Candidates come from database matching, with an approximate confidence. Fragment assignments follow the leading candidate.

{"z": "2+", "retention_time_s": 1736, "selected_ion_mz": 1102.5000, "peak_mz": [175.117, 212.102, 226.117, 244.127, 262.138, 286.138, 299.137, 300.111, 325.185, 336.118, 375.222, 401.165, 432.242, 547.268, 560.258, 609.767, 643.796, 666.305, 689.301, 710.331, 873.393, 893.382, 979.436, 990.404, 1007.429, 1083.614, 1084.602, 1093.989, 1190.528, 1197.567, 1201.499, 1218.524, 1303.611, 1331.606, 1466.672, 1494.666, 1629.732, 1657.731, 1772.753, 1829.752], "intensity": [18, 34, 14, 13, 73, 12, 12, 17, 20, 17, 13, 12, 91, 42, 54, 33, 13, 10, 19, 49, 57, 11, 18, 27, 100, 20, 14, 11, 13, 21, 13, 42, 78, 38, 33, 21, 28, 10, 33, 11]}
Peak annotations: 262.14 [y2], 375.22 [y3], 432.24 [y4], 547.27 [y5], 710.33 [y6], 873.39 [y7], 1197.57 [y10], 560.26 [b4], 689.30 [b5], 893.38 [b7], 1007.43 [b8], 1218.52 [b10], 609.77 [b10 2+], 1331.61 [b11], 666.31 [b11 2+], 1494.67 [b12], 1657.73 [b13], 1772.75 [b14], 244.13 [y2-H2O], 300.11 [b2-NH3], 990.40 [b8-NH3], 1201.50 [b10-NH3], 979.44 [a8], 1190.53 [a10], 1303.61 [a11], 1466.67 [a12], 1629.73 [a13], 1093.99 [prec-NH3 2+], 212.10 [int. NP], 286.14 [int. DGL], 325.19 [int. PNI], 336.12 [int. YDG], 401.17 [int. DGLD]
Best candidate: C[Carbamidomethyl]RKDEFGNPNIYYDGLDK (very high)
Chemical formula: C96H142N26O32S; Calculated monoisotopic mass: 2203.0004 Da; Matched intensity: 91%; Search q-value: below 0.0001; Protein match: Electron transport protein SCO1/SenC (Fjoh_1663, A5FJC0); Location: 195-212; Organism: Flavobacterium johnsoniae; Neutral mass: 2202.985 Da; Order taken from the database: C1-D4, F6-G7, P9-N10, D17-K18

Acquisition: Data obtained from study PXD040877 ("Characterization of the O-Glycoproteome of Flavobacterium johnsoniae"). Sampled organism(s): Flavobacterium johnsoniae UW101. Sample conditions: strain: UW101; material: soluble fraction; extract: SDS-PAGE gel bands, trypsin digest. Digestion was done with trypsin. Mass spectrometer used: Orbitrap Fusion Lumos.